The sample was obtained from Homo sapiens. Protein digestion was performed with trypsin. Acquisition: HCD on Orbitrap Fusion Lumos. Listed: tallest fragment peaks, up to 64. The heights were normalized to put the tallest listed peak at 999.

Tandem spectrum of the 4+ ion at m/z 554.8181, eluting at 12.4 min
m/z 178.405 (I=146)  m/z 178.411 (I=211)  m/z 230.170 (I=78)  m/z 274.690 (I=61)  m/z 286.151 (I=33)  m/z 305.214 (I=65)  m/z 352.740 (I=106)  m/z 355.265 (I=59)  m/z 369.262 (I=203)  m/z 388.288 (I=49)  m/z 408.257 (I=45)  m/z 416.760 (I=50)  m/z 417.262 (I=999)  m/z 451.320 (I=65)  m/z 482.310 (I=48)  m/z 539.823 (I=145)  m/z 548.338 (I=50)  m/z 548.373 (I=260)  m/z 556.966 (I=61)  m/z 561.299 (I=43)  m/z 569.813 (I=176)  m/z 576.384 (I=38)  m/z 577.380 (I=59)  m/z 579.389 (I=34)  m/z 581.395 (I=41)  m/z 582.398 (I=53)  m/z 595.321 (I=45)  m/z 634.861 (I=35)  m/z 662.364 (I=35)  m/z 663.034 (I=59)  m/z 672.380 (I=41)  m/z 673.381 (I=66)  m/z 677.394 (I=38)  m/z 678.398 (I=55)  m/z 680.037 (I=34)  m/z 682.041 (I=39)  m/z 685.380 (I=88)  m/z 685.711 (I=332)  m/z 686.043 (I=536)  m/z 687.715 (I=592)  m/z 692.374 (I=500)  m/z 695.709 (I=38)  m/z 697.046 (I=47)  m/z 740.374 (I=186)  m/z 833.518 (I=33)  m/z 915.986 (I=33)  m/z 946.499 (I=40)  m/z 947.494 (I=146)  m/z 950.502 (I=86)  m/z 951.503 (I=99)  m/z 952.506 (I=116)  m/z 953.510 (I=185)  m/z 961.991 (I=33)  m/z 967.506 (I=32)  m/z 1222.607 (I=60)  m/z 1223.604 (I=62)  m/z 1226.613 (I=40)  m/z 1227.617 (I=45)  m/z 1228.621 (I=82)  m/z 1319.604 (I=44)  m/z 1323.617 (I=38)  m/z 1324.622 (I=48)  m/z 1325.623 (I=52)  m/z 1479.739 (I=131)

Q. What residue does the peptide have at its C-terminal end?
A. It is lysine (K).

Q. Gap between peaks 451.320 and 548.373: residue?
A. Gap 97.053: proline (P), residue mass 97.053.

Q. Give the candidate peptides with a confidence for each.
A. [+304.2071]-K[+304.2071]PEDW[+3.9949]DERPK[+304.2071]
Estimated probability: 90%

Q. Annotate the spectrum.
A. 274.69 -> y2++; 286.15 -> int ER; 305.21 -> cleaved tag; 352.74 -> y3++; 369.26 -> b1++; 408.26 -> y4-H2O++; 417.26 -> y4++; 451.32 -> y1; 482.31 -> b3++; 539.82 -> b4++; 548.37 -> y2; 556.97 -> b8+++; 561.30 -> y6-NH3++; 569.81 -> y6++; 634.86 -> b5++; 692.37 -> b6++; 740.37 -> y9++; 833.52 -> y4; 1479.74 -> y9

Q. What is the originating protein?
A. Calnexin (CANX, P27824), residues 283 to 292.